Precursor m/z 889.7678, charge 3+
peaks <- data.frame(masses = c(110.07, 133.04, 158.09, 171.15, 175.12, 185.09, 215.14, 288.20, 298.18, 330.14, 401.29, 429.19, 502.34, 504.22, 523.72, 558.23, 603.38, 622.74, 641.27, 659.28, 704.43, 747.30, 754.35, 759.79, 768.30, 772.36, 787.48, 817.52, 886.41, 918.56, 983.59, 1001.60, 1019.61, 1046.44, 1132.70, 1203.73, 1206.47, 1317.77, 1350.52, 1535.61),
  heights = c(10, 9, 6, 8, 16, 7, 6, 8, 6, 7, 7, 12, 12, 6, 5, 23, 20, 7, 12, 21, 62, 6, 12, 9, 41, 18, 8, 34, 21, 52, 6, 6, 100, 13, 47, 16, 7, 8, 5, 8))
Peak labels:
110.07  imm H
133.04  imm C(cam)
158.09  y1-17
175.12  y1
215.14  int(TL)
288.20  y2
330.14  b5^2
401.29  y3
429.19  b3
502.34  y4
523.72  b8^2
558.23  b4
603.38  y5
641.27  b5-18
659.28  b5
704.43  y6
754.35  b6-18
759.79  b13-17^2
768.30  b13^2
772.36  b6
817.52  y7
886.41  b7
918.56  y8
1001.60  y9-18
1019.61  y9
1046.44  b8
1132.70  y10
1203.73  y11
1206.47  b9
1317.77  y12
1350.52  b11
1535.61  b13
Candidate peptides: {"(+43.01)-TFHETLNC(+57.02)C(+57.02)GSNALTTLTTTILR": "90%"}
PTMs: carbamylation on the N-terminus, carbamidomethylation on C8 and carbamidomethylation on C9; Molecular formula: C111H183N33O39S2; Share of listed intensity explained: 92%; Backbone bonds with an ion: 19 of 22; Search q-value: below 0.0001; Measured neutral mass: 2666.282 Da; Residues whose order the peaks leave open: T1-H3, G10-S11

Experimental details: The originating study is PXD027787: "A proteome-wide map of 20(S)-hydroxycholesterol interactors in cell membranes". The origin of the sample is Mus musculus. Recorded for this sample: strain: NIH3T3; material: cell lysate; extract: biotinylated 20(S)-hydroxycholesterol probe pulldown. Proteolytic enzyme: trypsin. Fragmentation method: HCD.